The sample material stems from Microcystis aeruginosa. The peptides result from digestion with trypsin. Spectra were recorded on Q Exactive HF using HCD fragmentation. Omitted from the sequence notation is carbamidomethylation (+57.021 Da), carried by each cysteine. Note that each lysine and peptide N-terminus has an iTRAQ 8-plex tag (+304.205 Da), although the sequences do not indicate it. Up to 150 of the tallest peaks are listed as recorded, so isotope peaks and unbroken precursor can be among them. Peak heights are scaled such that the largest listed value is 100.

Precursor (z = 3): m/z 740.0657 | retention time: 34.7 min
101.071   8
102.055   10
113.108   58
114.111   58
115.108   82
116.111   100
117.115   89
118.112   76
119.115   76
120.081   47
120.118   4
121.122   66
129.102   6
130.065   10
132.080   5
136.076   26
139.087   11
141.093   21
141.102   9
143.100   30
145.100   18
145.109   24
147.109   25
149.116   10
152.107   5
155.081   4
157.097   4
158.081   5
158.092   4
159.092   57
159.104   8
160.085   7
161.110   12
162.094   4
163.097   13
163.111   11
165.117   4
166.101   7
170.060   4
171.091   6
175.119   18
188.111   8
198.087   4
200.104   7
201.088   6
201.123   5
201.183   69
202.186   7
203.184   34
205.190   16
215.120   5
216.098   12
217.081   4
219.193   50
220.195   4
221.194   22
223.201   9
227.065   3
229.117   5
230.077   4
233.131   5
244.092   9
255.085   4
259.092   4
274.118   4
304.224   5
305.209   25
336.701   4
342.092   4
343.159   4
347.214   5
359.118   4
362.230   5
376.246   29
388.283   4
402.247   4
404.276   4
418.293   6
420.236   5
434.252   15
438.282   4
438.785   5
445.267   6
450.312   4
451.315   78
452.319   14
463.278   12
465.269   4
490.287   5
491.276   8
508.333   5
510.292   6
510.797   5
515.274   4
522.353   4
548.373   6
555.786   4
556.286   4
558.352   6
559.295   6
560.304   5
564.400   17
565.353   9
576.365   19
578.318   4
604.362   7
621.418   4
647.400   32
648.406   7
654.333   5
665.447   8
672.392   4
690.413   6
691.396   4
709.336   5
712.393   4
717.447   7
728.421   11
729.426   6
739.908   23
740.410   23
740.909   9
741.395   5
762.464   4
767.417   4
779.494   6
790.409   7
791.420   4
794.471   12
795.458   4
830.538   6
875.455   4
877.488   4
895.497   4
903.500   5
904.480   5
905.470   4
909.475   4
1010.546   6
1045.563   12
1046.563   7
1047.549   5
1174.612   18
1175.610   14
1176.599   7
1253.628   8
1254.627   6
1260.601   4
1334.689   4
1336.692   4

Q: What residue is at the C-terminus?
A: K (lysine).

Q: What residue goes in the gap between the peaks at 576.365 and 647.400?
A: With a residue mass of 71.037, alanine (A) matches the gap of 71.035.

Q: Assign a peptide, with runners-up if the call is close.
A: ASLAFTDQDWNTLK
Est. probability: 99%
Not ruled out: none close

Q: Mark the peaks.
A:
101.071 → Imm-Q
113.108 → reporter ion
114.111 → reporter ion
115.108 → reporter ion
116.111 → reporter ion
117.115 → reporter ion
118.112 → reporter ion
119.115 → reporter ion
120.118 → reporter ion
121.122 → reporter ion
159.092 → Imm-W
305.209 → cleaved tag
359.118 → internal DQD
376.246 → b1
445.267 → b2-H2O
451.315 → y1
452.319 → y1 isotope
463.278 → b2
548.373 → a3
558.352 → b3-H2O
564.400 → y2
576.365 → b3
647.400 → b4
648.406 → b4 isotope
665.447 → y3
762.464 → y4-NH3
779.494 → y4
794.471 → b5
877.488 → b6-H2O
1010.546 → b7
1253.628 → b9
1254.627 → b9 isotope

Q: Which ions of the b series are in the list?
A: b1, b2, b3, b4, b5, b7 and b9.